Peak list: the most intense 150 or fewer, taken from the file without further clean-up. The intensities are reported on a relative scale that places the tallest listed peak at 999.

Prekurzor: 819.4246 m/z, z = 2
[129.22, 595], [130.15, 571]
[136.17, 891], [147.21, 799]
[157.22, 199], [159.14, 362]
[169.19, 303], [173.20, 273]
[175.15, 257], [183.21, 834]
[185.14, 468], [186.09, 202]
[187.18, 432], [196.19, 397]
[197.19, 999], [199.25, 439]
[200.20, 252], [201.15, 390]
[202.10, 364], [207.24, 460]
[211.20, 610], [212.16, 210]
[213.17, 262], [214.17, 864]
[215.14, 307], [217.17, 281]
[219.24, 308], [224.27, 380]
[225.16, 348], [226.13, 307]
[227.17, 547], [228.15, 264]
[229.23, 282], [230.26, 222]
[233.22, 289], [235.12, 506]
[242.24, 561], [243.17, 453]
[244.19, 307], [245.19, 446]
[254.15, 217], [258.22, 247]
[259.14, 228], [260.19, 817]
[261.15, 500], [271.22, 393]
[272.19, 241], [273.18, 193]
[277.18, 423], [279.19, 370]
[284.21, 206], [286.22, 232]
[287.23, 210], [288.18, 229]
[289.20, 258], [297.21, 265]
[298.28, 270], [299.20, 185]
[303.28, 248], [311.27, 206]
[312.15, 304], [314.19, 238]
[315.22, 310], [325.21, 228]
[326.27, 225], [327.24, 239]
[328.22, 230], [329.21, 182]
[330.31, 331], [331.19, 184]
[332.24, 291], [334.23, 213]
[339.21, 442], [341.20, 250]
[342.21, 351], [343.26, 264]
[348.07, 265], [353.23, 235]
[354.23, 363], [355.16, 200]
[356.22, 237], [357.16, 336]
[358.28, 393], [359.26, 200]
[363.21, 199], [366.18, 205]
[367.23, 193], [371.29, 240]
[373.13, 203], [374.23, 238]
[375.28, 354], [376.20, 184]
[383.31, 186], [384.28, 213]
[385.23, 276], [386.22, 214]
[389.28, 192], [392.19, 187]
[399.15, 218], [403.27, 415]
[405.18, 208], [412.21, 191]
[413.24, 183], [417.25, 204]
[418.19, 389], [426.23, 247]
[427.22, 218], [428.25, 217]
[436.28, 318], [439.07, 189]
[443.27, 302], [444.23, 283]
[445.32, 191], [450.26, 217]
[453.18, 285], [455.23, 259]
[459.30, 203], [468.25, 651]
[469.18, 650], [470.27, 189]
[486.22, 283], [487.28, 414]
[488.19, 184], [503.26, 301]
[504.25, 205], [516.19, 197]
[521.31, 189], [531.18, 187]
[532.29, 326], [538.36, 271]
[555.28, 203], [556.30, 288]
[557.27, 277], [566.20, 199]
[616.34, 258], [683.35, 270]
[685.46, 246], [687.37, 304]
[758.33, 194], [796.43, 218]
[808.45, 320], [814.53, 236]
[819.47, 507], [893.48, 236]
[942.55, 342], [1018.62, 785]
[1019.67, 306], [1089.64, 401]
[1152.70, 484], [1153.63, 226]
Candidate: QLEDPIKEFYDLK
P(correct): 0.99
Precursor error: -0.1 ppm | Intensity explained: 17% | Precursor neutral mass: 1636.835 Da
Peaks accounted for:
  136.17 Imm-Y
  147.21 y1
  214.17 a2
  242.24 b2
  260.19 y2
  353.23 b3-H2O
  371.29 b3
  375.28 y3
  468.25 b4-H2O
  486.22 b4
  538.36 y4
  555.28 a5
  566.20 b5-NH3
  685.46 y5
  814.53 y6
  942.55 y7
  1152.70 y9
  1153.63 y9 isotope

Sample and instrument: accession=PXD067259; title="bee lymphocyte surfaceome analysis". The sample was sourced from Apis mellifera. Conditions of this sample: material: hemocytes; extract: cell-surface tryptic shaving peptides. Proteins were digested with trypsin. Instrument and fragmentation method: Orbitrap Exploris 240, HCD. Low-resolution MS/MS; allow 0.5 m/z on fragment masses.